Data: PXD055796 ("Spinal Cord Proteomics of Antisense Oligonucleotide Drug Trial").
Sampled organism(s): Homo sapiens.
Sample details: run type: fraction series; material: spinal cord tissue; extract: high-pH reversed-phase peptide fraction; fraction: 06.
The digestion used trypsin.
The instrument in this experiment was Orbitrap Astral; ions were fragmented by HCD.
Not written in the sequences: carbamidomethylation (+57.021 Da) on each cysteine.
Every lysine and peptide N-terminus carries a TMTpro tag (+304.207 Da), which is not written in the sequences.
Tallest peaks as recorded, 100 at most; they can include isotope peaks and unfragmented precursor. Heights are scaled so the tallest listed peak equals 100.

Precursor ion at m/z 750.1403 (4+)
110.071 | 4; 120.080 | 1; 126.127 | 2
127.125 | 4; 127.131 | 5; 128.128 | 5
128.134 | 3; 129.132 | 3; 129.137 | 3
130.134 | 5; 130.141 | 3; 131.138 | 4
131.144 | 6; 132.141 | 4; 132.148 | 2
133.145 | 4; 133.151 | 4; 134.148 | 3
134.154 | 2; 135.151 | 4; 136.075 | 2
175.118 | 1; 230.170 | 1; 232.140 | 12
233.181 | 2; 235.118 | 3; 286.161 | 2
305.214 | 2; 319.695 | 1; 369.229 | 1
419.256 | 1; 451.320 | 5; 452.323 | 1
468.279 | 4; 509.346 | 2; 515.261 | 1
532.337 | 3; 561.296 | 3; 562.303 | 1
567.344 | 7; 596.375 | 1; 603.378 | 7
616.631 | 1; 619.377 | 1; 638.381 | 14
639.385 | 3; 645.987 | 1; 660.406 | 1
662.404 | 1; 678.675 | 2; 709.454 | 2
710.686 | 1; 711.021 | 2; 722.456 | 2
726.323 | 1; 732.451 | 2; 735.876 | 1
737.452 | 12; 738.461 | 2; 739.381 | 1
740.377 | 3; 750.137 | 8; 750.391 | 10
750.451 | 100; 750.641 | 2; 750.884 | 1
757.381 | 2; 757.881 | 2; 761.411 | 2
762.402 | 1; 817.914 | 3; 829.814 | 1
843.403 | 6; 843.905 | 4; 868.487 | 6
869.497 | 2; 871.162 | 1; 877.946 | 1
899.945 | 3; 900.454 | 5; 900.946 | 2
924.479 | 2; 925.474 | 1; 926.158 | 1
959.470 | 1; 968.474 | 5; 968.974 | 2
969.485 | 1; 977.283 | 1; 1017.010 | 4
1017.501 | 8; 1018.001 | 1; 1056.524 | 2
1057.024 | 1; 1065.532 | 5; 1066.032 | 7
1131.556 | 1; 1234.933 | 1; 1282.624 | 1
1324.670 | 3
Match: YVAVMPPHIGDQPLTGAYTVTLDGR with a sodium ion in place of a proton (+21.982 Da) (unlocalised) [0.90]
Source protein: Flavin reductase (NADPH) (BLVRB, P30043)
Peak identities: 110.071 -> imm(H), 126.127 -> tag reporter, 127.125 -> tag reporter, 127.131 -> tag reporter, 128.128 -> tag reporter, 128.134 -> tag reporter, 129.132 -> tag reporter, 129.137 -> tag reporter, 130.134 -> tag reporter, 130.141 -> tag reporter, 131.138 -> tag reporter, 131.144 -> tag reporter, 132.141 -> tag reporter, 132.148 -> tag reporter, 133.145 -> tag reporter, 133.151 -> tag reporter, 134.148 -> tag reporter, 134.154 -> tag reporter, 135.151 -> tag reporter, 136.075 -> imm(Y), 175.118 -> y1, 232.140 -> y2, 235.118 -> internal PH, 305.214 -> cleaved tag, 468.279 -> b1, 561.296 -> y5, 562.303 -> y5 iso1, 567.344 -> b2, 638.381 -> b3, 639.385 -> b3 iso1, 645.987 -> y18³⁺, 709.454 -> a4, 710.686 -> y20³⁺, 711.021 -> y20³⁺ iso1, 737.452 -> b4, 738.461 -> b4 iso1, 750.137 -> precursor⁴⁺, 750.391 -> precursor⁴⁺ iso1, 750.641 -> precursor⁴⁺ iso2, 761.411 -> y7, 817.914 -> b12²⁺, 843.403 -> y16²⁺, 843.905 -> y16²⁺ iso1, 868.487 -> b5, 869.497 -> b5 iso1, 899.945 -> y17²⁺, 900.454 -> y17²⁺ iso1, 924.479 -> y8, 925.474 -> y8 iso1, 959.470 -> y18-H2O²⁺, 968.474 -> y18²⁺, 968.974 -> y18²⁺ iso1, 1017.010 -> y19²⁺, 1056.524 -> y20-H2O²⁺, 1057.024 -> y20-H2O²⁺ iso1, 1065.532 -> y20²⁺, 1066.032 -> y20²⁺ iso1